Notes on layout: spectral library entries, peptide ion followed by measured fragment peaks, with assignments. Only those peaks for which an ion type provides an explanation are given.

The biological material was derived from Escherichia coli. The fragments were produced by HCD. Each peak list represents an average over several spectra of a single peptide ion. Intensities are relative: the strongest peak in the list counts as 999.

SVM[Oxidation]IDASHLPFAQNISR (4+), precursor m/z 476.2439
{187.11, 295} <b2>;
{217.14, 179} <PF-CO internal>;
{225.10, 40} <SH internal>;
{245.13, 56} <PF internal>;
{251.15, 55} <HL internal>;
{338.18, 40} <SHL internal>;
{411.16, 109} <DASH internal>;
{466.75, 48} <y8²⁺>;
{489.28, 52} <y4>;
{617.34, 62} <y5>;
{688.37, 77} <y6>;
{728.37, 135} <y13²⁺>;
{728.87, 158} <y13²⁺ 13C>;
{784.91, 121} <y14²⁺>;
{785.41, 146} <y14²⁺ 13C>;
{835.44, 60} <y7>;
{932.49, 999} <y8>;
{1045.58, 173} <y9>;
{1182.64, 48} <y10>
Estimated probability: 99%

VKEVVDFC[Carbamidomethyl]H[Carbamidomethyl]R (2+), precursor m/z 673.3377
{102.06, 88} <immonium E>;
{110.07, 999} <immonium H>;
{120.08, 160} <immonium F>;
{133.04, 53} <immonium C(cam)>;
{175.12, 498} <y1>;
{201.12, 210} <EV-CO internal>;
{211.14, 75} <b2-NH3>;
{228.17, 378} <b2>;
{229.12, 154} <EV internal>;
{339.20, 149} <b3-H2O>;
{352.17, 107} <y2-NH3>;
{357.21, 441} <b3>;
{369.20, 132} <y2>;
{456.28, 130} <b4>;
{529.23, 138} <y3>;
{676.30, 716} <y4>;
{791.32, 539} <y5>;
{890.39, 786} <y6>;
{989.46, 623} <y7>;
{1100.49, 153} <y8-H2O>;
{1118.51, 797} <y8>
Estimated probability: 99%

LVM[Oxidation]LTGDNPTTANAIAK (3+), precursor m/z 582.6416
{185.17, 310} <a2>;
{213.16, 648} <b2>;
{218.15, 186} <y2>;
{516.32, 134} <y5>;
{637.33, 479} <y13²⁺>;
{688.40, 134} <y7>;
{886.50, 943} <y9>;
{1000.54, 355} <y10>;
{1115.57, 225} <y11>;
{1172.59, 832} <y12>;
{1273.64, 999} <y13>;
{1386.73, 253} <y14>
Estimated probability: 99%

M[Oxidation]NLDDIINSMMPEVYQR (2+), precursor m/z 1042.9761
{175.12, 215} <y1>;
{458.19, 128} <NLDD internal>;
{466.24, 225} <y3>;
{565.31, 115} <y4>;
{791.40, 999} <y6>;
{922.44, 404} <y7>;
{1053.48, 255} <y8>;
{1140.52, 308} <y9>;
{1254.56, 863} <y10>;
{1367.64, 712} <y11>;
{1480.73, 113} <y12>;
{1595.76, 116} <y13>;
{1710.78, 132} <y14>
Estimated probability: 99%